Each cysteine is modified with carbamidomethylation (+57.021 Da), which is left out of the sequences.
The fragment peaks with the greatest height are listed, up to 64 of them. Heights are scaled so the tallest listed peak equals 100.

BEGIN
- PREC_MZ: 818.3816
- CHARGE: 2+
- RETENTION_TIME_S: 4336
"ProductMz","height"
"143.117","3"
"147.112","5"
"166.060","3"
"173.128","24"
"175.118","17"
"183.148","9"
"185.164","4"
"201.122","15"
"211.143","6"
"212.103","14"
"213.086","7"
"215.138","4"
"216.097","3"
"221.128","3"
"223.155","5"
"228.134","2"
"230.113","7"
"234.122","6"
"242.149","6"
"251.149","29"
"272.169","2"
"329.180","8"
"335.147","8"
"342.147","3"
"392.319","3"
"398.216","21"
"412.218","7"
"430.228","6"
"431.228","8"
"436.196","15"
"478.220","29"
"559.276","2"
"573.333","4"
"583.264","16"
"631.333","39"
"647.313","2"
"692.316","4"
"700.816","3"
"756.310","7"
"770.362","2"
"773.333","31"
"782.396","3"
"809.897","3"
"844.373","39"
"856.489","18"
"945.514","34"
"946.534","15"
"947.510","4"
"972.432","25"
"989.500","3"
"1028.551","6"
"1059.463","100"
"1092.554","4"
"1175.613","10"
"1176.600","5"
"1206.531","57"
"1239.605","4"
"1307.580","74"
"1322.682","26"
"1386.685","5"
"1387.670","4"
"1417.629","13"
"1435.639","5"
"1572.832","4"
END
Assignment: SLQTFSQAW[+3.9949]FTCR - fairly high, 90%
Mods: oxidation to kynurenine on W9
Elemental formula: C72H106N20O22S
Precursor mass error: -1.5 ppm
Explained intensity: 58%
Bonds covered: 11 of 12
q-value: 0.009
Protein: Bone marrow proteoglycan (PRG2, P13727)
Position in protein: 114-126
Stretches of unproven order: S1-L2
Explained peaks: 175.118 (y1+) | 335.147 (y2+) | 436.196 (y3+) | 583.264 (y4+) | 773.333 (y5+) | 844.373 (y6+) | 972.432 (y7+) | 1059.463 (y8+) | 1206.531 (y9+) | 1307.580 (y10+) | 1435.639 (y11+) | 201.122 (b2+) | 329.180 (b3+) | 430.228 (b4+) | 756.310 (y5-NH3+) | 1417.629 (y11-H2O+) | 412.218 (b4-H2O+) | 173.128 (a2+) | 212.103 (internal QT-H2O) | 216.097 (internal SQ) | 230.113 (internal QT) | 242.149 (internal LQ)

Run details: The sample was prepared from Homo sapiens. Recorded for this sample: material: laser-microdissected glomeruli (FFPE kidney biopsy); clinical group: dense deposit disease. Digestion enzyme: trypsin.